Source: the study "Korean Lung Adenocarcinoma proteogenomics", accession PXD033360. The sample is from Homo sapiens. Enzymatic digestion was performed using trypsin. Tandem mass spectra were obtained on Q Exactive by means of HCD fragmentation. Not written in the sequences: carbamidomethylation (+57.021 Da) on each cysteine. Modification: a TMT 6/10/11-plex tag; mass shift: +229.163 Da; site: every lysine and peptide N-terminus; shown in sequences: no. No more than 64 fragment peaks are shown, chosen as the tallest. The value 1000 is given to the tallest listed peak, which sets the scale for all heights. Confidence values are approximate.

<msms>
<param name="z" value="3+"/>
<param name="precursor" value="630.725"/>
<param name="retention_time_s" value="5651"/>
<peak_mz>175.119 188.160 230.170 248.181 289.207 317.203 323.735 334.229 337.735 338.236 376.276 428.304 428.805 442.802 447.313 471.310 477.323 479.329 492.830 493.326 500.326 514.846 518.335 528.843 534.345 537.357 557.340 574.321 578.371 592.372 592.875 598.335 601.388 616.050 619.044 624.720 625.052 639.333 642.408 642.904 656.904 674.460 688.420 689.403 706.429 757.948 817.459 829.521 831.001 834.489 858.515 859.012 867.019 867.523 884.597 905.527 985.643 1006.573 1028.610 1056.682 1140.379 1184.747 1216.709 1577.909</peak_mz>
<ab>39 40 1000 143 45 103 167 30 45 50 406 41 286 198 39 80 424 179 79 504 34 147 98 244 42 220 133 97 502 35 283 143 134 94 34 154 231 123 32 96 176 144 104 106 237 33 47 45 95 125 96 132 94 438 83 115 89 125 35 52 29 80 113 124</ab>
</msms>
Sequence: SKPLTAQQTTK [near certain, 99%]
Molecular formula: C75[13C]12H151N18[15N]3O24 | Calculated monoisotopic mass: 1889.1554 Da | Matched intensity: 61% | Backbone bonds with an ion: 9 of 10 | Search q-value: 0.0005 | Source protein: Fibronectin (FN1, P02751) | Taxon: Homo sapiens | Neutral mass: 1889.153 Da | Peptide ends: one end was not made by the enzyme | Residues the ladder does not order: P3-L4
Interpreted peaks: tag ion at 230.170, a1 at 289.207, b1 at 317.203, b2 2+ at 337.735, y1 at 376.276, b4 2+ at 442.802, y2 at 477.323, b5 2+ at 493.326, b6 2+ at 528.843, y3 at 578.371, b7 2+ at 592.875, prec-H2O 3+ at 624.720, prec-NH3 3+ at 625.052, b8 2+ at 656.904, b2 at 674.460, y4-H2O at 688.420, y4-NH3 at 689.403, y4 at 706.429, b10 2+ at 757.948, y5-NH3 at 817.459, y5 at 834.489, b4 at 884.597, y6 at 905.527, b5 at 985.643, y7 at 1006.573, b6 at 1056.682, b7 at 1184.747, y9 at 1216.709